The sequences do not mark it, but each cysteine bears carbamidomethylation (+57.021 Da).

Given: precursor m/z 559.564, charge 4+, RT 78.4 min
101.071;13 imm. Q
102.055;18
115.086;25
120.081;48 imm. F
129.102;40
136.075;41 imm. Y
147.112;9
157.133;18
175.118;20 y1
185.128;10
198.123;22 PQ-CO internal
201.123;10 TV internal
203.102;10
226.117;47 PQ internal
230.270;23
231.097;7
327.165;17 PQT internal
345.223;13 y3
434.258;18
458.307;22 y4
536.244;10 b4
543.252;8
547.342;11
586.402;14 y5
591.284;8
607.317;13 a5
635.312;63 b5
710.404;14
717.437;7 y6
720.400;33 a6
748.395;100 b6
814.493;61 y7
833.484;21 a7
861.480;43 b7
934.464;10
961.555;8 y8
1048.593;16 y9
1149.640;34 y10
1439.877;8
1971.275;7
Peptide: YRDTVLLPQTSFPMKLLGR
Probability: 99%
Intensity explained: 73%; Bonds covered: 13 of 18; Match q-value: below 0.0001; Source protein: Isoleucine--tRNA ligase, mitochondrial (IARS2, Q9NSE4); Location: 60-78; Precursor neutral mass: 2234.227 Da

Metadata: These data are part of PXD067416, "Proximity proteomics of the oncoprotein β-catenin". Sample source (organism): Homo sapiens. Recorded for this sample: strain: HEK293T; material: cells, streptavidin pull-down of biotinylated proteins; treatment: biotin; dose: 500 µM biotin; time: 3 h biotin labelling; medium: DMEM with 10% fetal bovine serum. The peptides result from digestion with trypsin. Instrument used: LTQ Orbitrap Velos. Fragmentation used: HCD.